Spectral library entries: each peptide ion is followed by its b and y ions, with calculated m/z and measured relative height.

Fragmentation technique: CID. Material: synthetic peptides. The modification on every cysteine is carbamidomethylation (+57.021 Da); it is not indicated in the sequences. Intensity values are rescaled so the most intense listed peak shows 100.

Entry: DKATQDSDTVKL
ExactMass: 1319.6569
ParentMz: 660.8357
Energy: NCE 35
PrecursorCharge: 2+
masses: [244.129, 260.197, 315.166, 330.153, 359.265, 373.669, 389.203, 416.214, 431.183, 453.232, 460.313, 481.707, 503.756, 531.241, 539.275, 544.273, 575.340, 595.288, 603.322, 746.332, 777.399, 861.358, 905.457, 962.406, 1006.505, 1061.475, 1077.542, 1189.570]
heights: [12, 23, 8, 3, 8, 2, 7, 9, 2, 2, 23, 13, 5, 10, 5, 17, 6, 51, 65, 9, 14, 36, 12, 13, 38, 100, 51, 2]
label: ["b2", "y2", "b3", "b6(2+)", "y3", "b7(2+)", "y7(2+)", "b4", "b8(2+)", "y8(2+)", "y4", "b9(2+)", "y9(2+)", "b10(2+)", "y10(2+)", "b5", "y5", "b11(2+)", "y11(2+)", "b7", "y7", "b8", "y8", "b9", "y9", "b10", "y10", "b11"]

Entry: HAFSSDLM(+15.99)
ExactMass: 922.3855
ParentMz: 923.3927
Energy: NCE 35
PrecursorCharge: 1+
masses: [279.137, 356.172, 394.164, 443.204, 481.196, 530.236, 568.228, 645.263, 715.297, 758.347, 786.334]
heights: [2, 6, 1, 6, 3, 4, 5, 49, 31, 100, 8]
label: ["y2", "b3", "y3", "b4", "y4", "b5", "y5", "b6", "y6", "b7", "y7"]

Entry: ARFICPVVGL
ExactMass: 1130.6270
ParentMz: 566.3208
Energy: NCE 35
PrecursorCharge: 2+
masses: [189.123, 288.192, 373.194, 387.260, 422.729, 472.263, 484.313, 488.298, 500.773, 530.802, 644.344, 648.329, 745.381, 757.428, 844.450, 904.496, 943.518, 1000.540]
heights: [8, 11, 2, 2, 7, 100, 25, 8, 82, 8, 6, 20, 1, 1, 25, 2, 27, 7]
label: ["y2", "y3", "b6(2+)", "y4", "b7(2+)", "b8(2+)", "y5", "b4", "b9(2+)", "y9(2+)", "y6", "b5", "b6", "y7", "b7", "y8", "b8", "b9"]

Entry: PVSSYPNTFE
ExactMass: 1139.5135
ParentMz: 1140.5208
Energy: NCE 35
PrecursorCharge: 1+
masses: [371.193, 396.177, 534.256, 607.272, 631.309, 745.352, 770.336, 846.399, 857.368, 944.400, 993.468, 1043.468]
heights: [1, 1, 6, 100, 2, 5, 17, 7, 2, 7, 11, 2]
label: ["b4", "y3", "b5", "y5", "b6", "b7", "y6", "b8", "y7", "y8", "b9", "y9"]

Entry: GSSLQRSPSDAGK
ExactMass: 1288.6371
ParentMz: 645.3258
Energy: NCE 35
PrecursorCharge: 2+
masses: [204.134, 232.093, 275.171, 315.172, 345.177, 390.198, 473.235, 477.230, 508.244, 529.783, 543.762, 572.273, 573.299, 574.283, 616.815, 629.337, 661.315, 716.369, 813.421, 817.416, 900.453, 945.475, 1015.480, 1058.559, 1086.517, 1143.539, 1145.591]
heights: [8, 1, 43, 2, 2, 5, 4, 3, 1, 8, 5, 4, 13, 24, 4, 15, 12, 19, 2, 13, 8, 9, 100, 3, 31, 24, 2]
label: ["y2", "b3", "y3", "b6(2+)", "b4", "y4", "b5", "y5", "b10(2+)", "y10(2+)", "b11(2+)", "b12(2+)", "y11(2+)", "y6", "y12(2+)", "b6", "y7", "b7", "b8", "y8", "b9", "y9", "b10", "y10", "b11", "b12", "y11"]

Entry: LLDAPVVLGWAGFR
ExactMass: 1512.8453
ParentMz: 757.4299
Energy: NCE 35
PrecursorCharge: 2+
masses: [227.175, 322.187, 342.202, 379.209, 413.239, 450.246, 510.292, 551.314, 586.832, 609.361, 636.325, 644.346, 693.347, 700.888, 708.429, 806.431, 821.513, 878.535, 905.499, 1004.568, 1064.614, 1101.620, 1135.651, 1172.657, 1192.672, 1287.684, 1339.741]
heights: [2, 3, 12, 10, 14, 15, 1, 12, 5, 6, 19, 1, 76, 1, 16, 34, 29, 9, 20, 5, 9, 100, 8, 8, 3, 18, 2]
label: ["b2", "y2", "b3", "y3", "b4", "y4", "b5", "y10(2+)", "y11(2+)", "b6", "y5", "y12(2+)", "y6", "y13(2+)", "b7", "y7", "b8", "b9", "y8", "y9", "b10", "y10", "b11", "y11", "b12", "y12", "b13"]

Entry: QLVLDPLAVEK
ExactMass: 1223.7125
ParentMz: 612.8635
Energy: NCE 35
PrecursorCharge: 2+
masses: [242.150, 276.155, 328.703, 341.218, 375.224, 442.758, 446.261, 454.302, 492.292, 548.834, 559.345, 569.329, 656.398, 771.425, 850.503, 884.509, 949.572, 983.577]
heights: [11, 8, 13, 16, 8, 4, 5, 5, 7, 1, 3, 8, 100, 73, 1, 56, 5, 38]
label: ["b2", "y2", "y6(2+)", "b3", "y3", "y8(2+)", "y4", "b4", "y9(2+)", "y10(2+)", "y5", "b5", "y6", "y7", "b8", "y8", "b9", "y9"]

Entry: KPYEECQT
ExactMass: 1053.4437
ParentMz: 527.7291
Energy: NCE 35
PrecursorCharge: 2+
masses: [226.155, 248.124, 389.218, 404.171, 408.155, 468.200, 518.261, 647.304, 666.240, 807.334, 829.303, 935.393]
heights: [5, 2, 3, 5, 4, 40, 100, 7, 3, 12, 3, 17]
label: ["b2", "y2", "b3", "b6(2+)", "y3", "b7(2+)", "b4", "b5", "y5", "b6", "y6", "b7"]

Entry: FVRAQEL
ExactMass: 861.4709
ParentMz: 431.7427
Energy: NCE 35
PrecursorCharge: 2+
masses: [132.102, 237.645, 247.144, 261.145, 301.674, 358.208, 366.195, 389.203, 403.245, 460.240, 474.282, 602.341, 616.341, 715.410, 731.383]
heights: [14, 3, 22, 15, 9, 14, 100, 12, 19, 7, 10, 74, 71, 5, 74]
label: ["y1", "b4(2+)", "b2", "y2", "b5(2+)", "y6(2+)", "b6(2+)", "y3", "b3", "y4", "b4", "b5", "y5", "y6", "b6"]

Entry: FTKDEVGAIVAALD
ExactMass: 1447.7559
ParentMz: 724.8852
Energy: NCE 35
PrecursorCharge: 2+
masses: [247.129, 318.166, 377.218, 389.203, 424.711, 481.253, 488.271, 492.245, 530.787, 566.306, 600.827, 601.356, 621.288, 651.351, 658.366, 672.393, 729.414, 777.378, 828.483, 848.415, 957.525, 961.499, 1060.567, 1072.552, 1131.604, 1200.647, 1202.642]
heights: [19, 9, 5, 18, 2, 5, 39, 7, 15, 29, 15, 100, 18, 10, 78, 8, 1, 12, 13, 63, 3, 86, 70, 4, 43, 6, 69]
label: ["y2", "y3", "b3", "y4", "b8(2+)", "b9(2+)", "y5", "b4", "b10(2+)", "b11(2+)", "y12(2+)", "y6", "b5", "y13(2+)", "b13(2+)", "y7", "y8", "b7", "y9", "b8", "y10", "b9", "b10", "y11", "b11", "y12", "b12"]